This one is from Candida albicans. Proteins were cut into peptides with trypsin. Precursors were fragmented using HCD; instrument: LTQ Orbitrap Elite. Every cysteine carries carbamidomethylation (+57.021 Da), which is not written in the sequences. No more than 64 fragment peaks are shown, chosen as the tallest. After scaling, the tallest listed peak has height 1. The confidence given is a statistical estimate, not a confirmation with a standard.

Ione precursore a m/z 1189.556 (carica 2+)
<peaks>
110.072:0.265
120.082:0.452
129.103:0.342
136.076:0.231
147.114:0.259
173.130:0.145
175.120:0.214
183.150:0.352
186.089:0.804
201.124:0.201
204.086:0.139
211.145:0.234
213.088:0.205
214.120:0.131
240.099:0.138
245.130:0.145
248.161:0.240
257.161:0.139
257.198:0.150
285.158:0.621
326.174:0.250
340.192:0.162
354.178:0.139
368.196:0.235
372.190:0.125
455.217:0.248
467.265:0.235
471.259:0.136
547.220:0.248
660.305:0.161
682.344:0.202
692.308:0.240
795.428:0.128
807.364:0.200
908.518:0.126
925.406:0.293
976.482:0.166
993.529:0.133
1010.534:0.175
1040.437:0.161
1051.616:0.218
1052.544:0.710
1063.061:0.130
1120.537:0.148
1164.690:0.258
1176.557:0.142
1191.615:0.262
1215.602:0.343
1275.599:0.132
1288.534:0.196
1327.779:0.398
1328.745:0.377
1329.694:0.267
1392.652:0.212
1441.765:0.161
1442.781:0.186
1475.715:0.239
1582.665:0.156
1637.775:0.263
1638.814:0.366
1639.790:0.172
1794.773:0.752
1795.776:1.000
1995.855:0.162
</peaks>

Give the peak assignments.
120.082: imm. F
136.076: imm. Y
175.120: y1
186.089: b2
257.161: a3
285.158: b3
326.174: LPD internal
471.259: b5
925.406: y7
1040.437: y8
1191.615: b11
1794.773: y14
1795.776: y14 13C

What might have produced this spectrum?
#1 ANVVSLPDFFTFDQQSDEYR	strong

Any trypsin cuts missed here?
The peptide contains none.